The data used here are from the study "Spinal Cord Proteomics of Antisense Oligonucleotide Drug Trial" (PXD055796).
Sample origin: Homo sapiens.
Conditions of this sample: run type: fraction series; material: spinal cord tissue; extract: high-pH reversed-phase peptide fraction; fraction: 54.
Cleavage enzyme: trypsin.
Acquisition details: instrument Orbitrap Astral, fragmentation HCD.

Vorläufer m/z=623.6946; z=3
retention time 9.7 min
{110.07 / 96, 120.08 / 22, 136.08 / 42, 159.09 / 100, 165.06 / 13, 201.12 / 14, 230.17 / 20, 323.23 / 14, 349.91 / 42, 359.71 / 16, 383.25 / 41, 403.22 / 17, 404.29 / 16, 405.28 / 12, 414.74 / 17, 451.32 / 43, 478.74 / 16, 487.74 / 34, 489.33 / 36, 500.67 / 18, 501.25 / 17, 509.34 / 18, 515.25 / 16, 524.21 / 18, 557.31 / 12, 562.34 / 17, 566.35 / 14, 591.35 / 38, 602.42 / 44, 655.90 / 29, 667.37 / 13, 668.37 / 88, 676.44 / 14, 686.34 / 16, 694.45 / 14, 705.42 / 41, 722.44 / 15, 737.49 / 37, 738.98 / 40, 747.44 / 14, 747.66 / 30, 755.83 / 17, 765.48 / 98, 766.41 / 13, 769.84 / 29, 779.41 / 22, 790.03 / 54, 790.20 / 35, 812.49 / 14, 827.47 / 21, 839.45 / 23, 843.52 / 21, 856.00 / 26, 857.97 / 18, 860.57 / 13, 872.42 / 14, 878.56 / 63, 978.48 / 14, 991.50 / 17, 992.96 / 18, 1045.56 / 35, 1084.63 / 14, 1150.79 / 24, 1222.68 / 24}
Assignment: [TMTpro]-ALIYLWHGC[Carbamidomethyl]K[TMTpro], confident
Modified residues: a TMTpro tag on the N-terminus, carbamidomethylation on C9 and a TMTpro tag on K10
Molecular formula: C76[13C]14H139N17[15N]4O19S
Mass error: -0.4 ppm
Backbone bonds with an ion: 7 of 9
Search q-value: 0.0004
Protein match: Supervillin (SVIL, O95425)
Observed mass: 1868.062 Da
Order not shown by the fragments: A1-L2, G8-C9
What each peak is: y1 = 451.32 | y3 = 668.37 | y4++ = 403.22 | y5 = 991.50 | b2 = 489.33 | b3 = 602.42 | b4 = 765.48 | b5 = 878.56 | y5-NH3++ = 487.74 | b5-H2O = 860.57 | a4 = 737.49 | imm H = 110.07 | imm Y = 136.08 | imm W = 159.09